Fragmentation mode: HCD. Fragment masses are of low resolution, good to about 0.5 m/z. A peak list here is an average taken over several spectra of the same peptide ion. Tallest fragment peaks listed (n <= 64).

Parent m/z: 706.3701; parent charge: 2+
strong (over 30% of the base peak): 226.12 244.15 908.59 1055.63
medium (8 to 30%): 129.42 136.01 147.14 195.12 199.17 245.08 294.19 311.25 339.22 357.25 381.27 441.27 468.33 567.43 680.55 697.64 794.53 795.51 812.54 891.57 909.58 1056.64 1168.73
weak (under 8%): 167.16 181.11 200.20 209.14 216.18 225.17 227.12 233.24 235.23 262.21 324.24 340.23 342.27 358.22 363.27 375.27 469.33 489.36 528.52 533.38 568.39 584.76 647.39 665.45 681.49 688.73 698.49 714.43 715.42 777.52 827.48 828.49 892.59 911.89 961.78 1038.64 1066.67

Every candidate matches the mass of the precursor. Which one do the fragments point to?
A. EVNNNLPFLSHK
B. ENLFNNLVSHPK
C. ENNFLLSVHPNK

B
The number of matched b and y ions is 1 for A, 14 for B and 7 for C.

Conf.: 99%
Peak assignments:
- 147.14: y1
- 216.18: a2
- 226.12: b2-H2O
- 244.15: b2 or y2
- 339.22: b3-H2O
- 357.25: b3
- 358.22: b3 iso1
- 363.27: y3-H2O
- 381.27: y3
- 468.33: y4
- 469.33: y4 iso1
- 528.52: y9 2+
- 567.43: y5
- 568.39: y5 iso1
- 680.55: y6
- 681.49: y6 iso1
- 697.64: precursor-H2O 2+
- 714.43: b6-H2O
- 777.52: y7-NH3
- 794.53: y7
- 795.51: y7 iso1
- 827.48: b7-H2O
- 891.57: y8-NH3
- 892.59: y8-NH3 iso1
- 908.59: y8
- 909.58: y8 iso1
- 1038.64: y9-NH3
- 1055.63: y9
- 1056.64: y9 iso1
- 1168.73: y10